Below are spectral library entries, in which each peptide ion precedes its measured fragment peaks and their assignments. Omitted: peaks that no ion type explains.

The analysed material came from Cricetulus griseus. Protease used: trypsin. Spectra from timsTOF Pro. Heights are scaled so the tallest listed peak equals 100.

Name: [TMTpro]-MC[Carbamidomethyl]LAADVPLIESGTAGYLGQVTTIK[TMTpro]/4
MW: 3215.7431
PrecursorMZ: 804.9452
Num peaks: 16
136.077 72 imm. Y
305.214 7 tag ion
436.256 8 b1
451.315 41 y1
453.271 9 internal PLIE
564.402 33 y2
596.281 35 b2
665.447 21 y3
709.366 39 b3
766.491 63 y4
780.410 26 b4
850.467 5 y14 2+
865.566 22 y5
966.469 100 b6
975.601 8 y6-H2O
1065.537 48 b7
Reliability: confident